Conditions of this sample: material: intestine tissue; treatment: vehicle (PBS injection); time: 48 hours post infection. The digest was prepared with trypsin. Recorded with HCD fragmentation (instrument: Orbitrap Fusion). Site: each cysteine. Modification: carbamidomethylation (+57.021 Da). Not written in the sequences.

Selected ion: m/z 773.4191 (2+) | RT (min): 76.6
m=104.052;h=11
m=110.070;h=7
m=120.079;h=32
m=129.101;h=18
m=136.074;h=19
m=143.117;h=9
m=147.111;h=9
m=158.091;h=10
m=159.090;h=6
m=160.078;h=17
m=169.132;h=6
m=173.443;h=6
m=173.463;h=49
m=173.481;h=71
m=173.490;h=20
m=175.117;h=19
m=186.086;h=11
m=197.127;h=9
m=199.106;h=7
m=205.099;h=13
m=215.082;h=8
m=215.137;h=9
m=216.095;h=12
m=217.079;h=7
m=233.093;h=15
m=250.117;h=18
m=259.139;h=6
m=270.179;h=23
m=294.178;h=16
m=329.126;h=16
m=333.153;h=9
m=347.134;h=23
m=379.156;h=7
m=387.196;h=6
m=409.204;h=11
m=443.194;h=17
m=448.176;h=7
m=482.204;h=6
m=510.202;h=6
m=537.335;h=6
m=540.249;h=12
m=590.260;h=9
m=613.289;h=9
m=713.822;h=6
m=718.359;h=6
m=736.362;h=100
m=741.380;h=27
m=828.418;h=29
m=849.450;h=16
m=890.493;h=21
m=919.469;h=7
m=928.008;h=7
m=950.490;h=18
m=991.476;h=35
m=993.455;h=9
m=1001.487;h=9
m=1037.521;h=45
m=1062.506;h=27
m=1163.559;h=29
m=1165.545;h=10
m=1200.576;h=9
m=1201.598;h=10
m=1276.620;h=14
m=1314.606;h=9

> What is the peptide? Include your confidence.
GLVLTAYSPLGSPDR (99%)

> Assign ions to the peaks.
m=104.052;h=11 ?
m=110.070;h=7 ?
m=120.079;h=32 ?
m=129.101;h=18 ?
m=136.074;h=19 Y immonium
m=143.117;h=9 a2
m=147.111;h=9 ?
m=158.091;h=10 y1-NH3
m=159.090;h=6 ?
m=160.078;h=17 ?
m=169.132;h=6 ?
m=173.443;h=6 ?
m=173.463;h=49 ?
m=173.481;h=71 ?
m=173.490;h=20 ?
m=175.117;h=19 y1
m=186.086;h=11 ?
m=197.127;h=9 ?
m=199.106;h=7 ?
m=205.099;h=13 ?
m=215.082;h=8 ?
m=215.137;h=9 ?
m=216.095;h=12 ?
m=217.079;h=7 ?
m=233.093;h=15 ?
m=250.117;h=18 ?
m=259.139;h=6 ?
m=270.179;h=23 b3
m=294.178;h=16 ?
m=329.126;h=16 ?
m=333.153;h=9 ?
m=347.134;h=23 ?
m=379.156;h=7 ?
m=387.196;h=6 y3
m=409.204;h=11 ?
m=443.194;h=17 ?
m=448.176;h=7 ?
m=482.204;h=6 ?
m=510.202;h=6 ?
m=537.335;h=6 b6-H2O
m=540.249;h=12 ?
m=590.260;h=9 ?
m=613.289;h=9 ?
m=713.822;h=6 ?
m=718.359;h=6 ?
m=736.362;h=100 ?
m=741.380;h=27 y7
m=828.418;h=29 y8
m=849.450;h=16 ?
m=890.493;h=21 ?
m=919.469;h=7 ?
m=928.008;h=7 ?
m=950.490;h=18 ?
m=991.476;h=35 y9
m=993.455;h=9 ?
m=1001.487;h=9 ?
m=1037.521;h=45 ?
m=1062.506;h=27 y10
m=1163.559;h=29 y11
m=1165.545;h=10 ?
m=1200.576;h=9 ?
m=1201.598;h=10 ?
m=1276.620;h=14 ?
m=1314.606;h=9 ?
Probable second peptide in the scan: MTNYSTIPVMDFK, 2+, precursor 773.87. Ions: y1 147.111, b2 233.093, y2 294.178, b3 347.134, y3 409.204, y6 736.362, y7 849.450, y8 950.490, y9 1037.521